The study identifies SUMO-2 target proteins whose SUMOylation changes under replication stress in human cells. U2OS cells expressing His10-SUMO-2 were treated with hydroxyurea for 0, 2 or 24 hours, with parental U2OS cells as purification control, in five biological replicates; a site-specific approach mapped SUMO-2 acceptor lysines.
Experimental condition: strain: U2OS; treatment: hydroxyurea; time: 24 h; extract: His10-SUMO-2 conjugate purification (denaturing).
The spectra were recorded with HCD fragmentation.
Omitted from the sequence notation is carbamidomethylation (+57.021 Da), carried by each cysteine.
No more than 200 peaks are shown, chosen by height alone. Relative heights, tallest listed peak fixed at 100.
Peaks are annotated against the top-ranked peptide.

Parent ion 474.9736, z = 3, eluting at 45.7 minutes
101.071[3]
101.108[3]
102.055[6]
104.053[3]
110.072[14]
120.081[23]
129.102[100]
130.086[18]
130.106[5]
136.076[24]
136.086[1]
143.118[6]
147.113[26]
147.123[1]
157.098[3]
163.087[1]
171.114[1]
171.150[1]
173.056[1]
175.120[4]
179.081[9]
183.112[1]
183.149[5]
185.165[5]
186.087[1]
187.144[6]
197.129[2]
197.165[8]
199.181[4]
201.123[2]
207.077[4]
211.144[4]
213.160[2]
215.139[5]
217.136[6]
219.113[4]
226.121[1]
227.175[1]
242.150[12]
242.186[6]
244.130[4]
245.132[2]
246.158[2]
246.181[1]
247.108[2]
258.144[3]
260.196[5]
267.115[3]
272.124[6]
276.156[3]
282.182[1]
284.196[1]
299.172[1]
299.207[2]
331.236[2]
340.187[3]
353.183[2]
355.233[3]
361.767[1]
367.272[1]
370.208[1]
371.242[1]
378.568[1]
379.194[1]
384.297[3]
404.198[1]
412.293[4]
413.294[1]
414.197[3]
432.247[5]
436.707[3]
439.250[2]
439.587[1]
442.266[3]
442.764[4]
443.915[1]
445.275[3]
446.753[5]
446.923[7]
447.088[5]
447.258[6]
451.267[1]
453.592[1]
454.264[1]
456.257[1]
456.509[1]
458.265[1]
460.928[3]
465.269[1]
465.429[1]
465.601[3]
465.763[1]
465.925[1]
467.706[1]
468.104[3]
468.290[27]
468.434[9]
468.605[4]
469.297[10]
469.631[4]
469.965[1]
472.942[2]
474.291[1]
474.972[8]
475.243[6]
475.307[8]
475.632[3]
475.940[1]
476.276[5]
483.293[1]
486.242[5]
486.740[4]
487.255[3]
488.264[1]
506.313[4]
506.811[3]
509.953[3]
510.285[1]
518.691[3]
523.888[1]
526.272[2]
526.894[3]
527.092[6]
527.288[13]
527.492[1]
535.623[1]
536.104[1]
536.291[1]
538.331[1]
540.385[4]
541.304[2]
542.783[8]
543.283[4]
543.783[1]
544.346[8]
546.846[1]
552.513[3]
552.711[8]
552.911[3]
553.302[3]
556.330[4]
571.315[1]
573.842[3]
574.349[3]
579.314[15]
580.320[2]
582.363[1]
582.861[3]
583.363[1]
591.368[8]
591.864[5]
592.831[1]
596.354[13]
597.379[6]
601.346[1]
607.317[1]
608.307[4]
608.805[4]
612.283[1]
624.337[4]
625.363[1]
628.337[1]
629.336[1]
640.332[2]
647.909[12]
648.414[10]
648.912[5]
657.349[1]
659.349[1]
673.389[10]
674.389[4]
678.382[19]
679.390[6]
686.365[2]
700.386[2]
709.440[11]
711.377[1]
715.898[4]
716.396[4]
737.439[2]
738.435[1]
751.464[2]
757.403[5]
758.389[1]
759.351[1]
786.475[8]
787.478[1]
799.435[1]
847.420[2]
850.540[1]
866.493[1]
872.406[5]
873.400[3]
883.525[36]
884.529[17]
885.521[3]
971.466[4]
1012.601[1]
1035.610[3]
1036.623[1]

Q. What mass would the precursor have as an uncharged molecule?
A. The calculation (m/z − 1.00728) × 3 returns 1421.899 Da.

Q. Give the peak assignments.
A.
129.102,y1-H2O
883.525,y8
147.113,y1
130.086,y1-NH3
884.529,y8 iso1
647.909,y12²⁺
673.389,y6
648.414,y12²⁺ iso1
591.368,y11²⁺
474.972,p³⁺
786.475,y7
475.307,p³⁺ iso1
544.346,y5
242.186,b2
102.055,imm E
130.106,y1-H2O iso1
591.864,y11²⁺ iso1
260.196,y2
648.912,y12²⁺ iso2
412.293,b4
506.313,y9²⁺
540.385,b5
624.337,internal PLEVNA
674.389,y6 iso1
574.349,b11-NH3²⁺ iso1
442.266,y8²⁺
553.302,internal PLEVN
445.275,y4
582.861,y11-NH3²⁺
573.842,b11-NH3²⁺
101.108,a1
340.187,internal PLE
414.197,internal EVNA
384.297,a4
506.811,y9²⁺ iso1
331.236,y3
299.207,b3
582.363,b11²⁺
282.182,b3-NH3
299.172,internal NAI
583.363,y11-NH3²⁺ iso1
787.478,y7 iso1
546.846,b10²⁺
866.493,y8-NH3
413.294,b4 iso1
284.196,internal LGL
538.331,b10-NH3²⁺

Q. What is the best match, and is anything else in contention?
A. KLGLKPLEVNAIK (99%)

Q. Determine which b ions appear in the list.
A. b2, b3, b4, b5, b10 and b11.

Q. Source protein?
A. U4/U6.U5 tri-snRNP-associated protein 1 (SART1, O43290), residues 129 to 141.

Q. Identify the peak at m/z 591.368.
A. The ion y11²⁺ gives the peak at m/z 591.368; it corresponds to the last 11 residues (GLKPLEVNAIK), charge 2+.

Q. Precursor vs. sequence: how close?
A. Theoretical m/z = 474.9729, thus error = +1.4 ppm.